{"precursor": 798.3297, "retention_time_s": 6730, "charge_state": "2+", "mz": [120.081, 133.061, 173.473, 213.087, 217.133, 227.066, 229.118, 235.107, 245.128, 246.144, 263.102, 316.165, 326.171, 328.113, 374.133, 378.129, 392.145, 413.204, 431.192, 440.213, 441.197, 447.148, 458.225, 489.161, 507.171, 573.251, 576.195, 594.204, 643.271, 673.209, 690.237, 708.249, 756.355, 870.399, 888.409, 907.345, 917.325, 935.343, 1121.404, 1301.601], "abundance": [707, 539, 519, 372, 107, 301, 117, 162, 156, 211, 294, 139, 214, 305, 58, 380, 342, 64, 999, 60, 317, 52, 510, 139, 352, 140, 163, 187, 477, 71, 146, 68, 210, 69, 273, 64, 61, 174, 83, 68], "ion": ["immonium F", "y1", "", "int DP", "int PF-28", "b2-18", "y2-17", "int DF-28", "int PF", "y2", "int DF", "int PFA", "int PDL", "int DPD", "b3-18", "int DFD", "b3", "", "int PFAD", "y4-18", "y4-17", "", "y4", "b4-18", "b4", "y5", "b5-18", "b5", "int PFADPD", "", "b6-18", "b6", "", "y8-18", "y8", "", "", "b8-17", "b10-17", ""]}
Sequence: [+42.0106]-SDFDSNPFADPDLN
Estimated probability: 99%
Formula: C69H94N16O28; Calculated mass: 1594.6423 Da; Mass error: +1.6 ppm; Backbone bonds with an ion: 8 of 13; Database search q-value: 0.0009; Protein: Secretory carrier-associated membrane protein 1 (SCAMP1, O15126); Residues: 2-15; Neutral mass: 1594.645 Da

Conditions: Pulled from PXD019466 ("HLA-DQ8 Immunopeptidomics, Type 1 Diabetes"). The sample material stems from Homo sapiens. Experimental condition: material: B lymphoblastoid cells (EBV-transformed), HLA-DQ8 immunopurified peptides; extract: anti-HLA-DQ immunoaffinity, acid elution. The peptides were not produced by a protease digestion step. Which instrument? Orbitrap Fusion.